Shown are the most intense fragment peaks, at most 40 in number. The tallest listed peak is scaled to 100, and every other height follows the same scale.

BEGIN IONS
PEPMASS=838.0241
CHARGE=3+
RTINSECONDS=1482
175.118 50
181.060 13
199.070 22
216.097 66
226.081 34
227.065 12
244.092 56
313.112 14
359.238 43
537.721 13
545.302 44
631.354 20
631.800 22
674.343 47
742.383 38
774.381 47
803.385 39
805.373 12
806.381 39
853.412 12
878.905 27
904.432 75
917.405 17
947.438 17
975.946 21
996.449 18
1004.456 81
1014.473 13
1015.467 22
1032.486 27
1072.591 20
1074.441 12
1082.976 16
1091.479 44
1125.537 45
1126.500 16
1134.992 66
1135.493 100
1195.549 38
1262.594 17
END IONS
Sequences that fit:
* NESC[Propionamide]GGHFREEYQTEEGEALR - 90%
Modifications: propionamide on C4
Chemical formula: C103H154N32O40S
Calculated mass: 2511.0721 Da
Precursor error: -8.6 ppm
Share of listed intensity explained: 71%
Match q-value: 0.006
Organism: Flavobacterium johnsoniae
Order not fixed by the main ion series: N1-E2, R9-E11, G17-E18, A19-L20
Ions assigned: 1135.493: y19++ 13C, 1004.456: y17++, 904.432: y8, 216.097: a2, 1134.992: y19++, 244.092: b2, 175.118: y1, 674.343: y6, 1091.479: y18++, 545.302: y5, 359.238: y3, 803.385: y7, 1195.549: y10, 226.081: b2-H2O, 878.905: y14++, 1032.486: y9, 1015.467: y9-NH3, 975.946: y16++, 947.438: y15++, 313.112: b3-H2O, 1014.473: y9-H2O, 227.065: b2-NH3, 805.373: y13++

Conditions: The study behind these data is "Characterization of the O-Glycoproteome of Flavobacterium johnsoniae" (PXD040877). The analysed material came from Flavobacterium johnsoniae UW101. The sample: strain: UW101; material: soluble fraction; extract: SDS-PAGE gel bands, trypsin digest. Protein cleavage by trypsin. Data were collected on Orbitrap Fusion Lumos.